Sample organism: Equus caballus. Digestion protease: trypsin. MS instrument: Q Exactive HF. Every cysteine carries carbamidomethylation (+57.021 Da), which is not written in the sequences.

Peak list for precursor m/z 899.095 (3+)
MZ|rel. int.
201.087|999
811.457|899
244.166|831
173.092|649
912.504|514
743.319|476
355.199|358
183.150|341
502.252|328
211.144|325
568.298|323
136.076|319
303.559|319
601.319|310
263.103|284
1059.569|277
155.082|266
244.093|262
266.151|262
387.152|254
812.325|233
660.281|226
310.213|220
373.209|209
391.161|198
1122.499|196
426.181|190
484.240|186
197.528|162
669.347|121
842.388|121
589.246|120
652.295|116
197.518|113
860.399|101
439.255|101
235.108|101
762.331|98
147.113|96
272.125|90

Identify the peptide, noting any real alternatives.
AEADPPACYATVFDQFTPLVEEPK 99%

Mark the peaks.
201.087 (b2) | 811.457 (y7) | 244.166 (y2) | 173.092 (a2) | 912.504 (y8) | 355.199 (y3-H2O) | 183.150 (internal PL-CO) | 502.252 (y4) | 211.144 (internal PL) | 568.298 (internal PLVEE) | 136.076 (imm Y) | 601.319 (y5) | 263.103 (internal FD) | 1059.569 (y9) | 244.093 (internal DQ) | 266.151 (internal PPA) | 387.152 (b4) | 812.325 (b8) | 660.281 (internal PPACYA) | 310.213 (internal PLV) | 373.209 (y3) | 391.161 (internal FDQ) | 426.181 (internal PPAC) | 484.240 (y4-H2O) | 589.246 (internal PPACY) | 652.295 (b7) | 439.255 (internal PLVE) | 235.108 (internal YA) | 147.113 (y1) | 272.125 (b3)

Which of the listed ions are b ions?
b2, b3, b4, b7 and b8.

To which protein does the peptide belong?
Albumin (ALB, A0A3Q2I2E9), residues 422 to 445.

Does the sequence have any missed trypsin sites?
None present.

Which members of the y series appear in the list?
y1, y2, y3, y4, y5, y7, y8 and y9.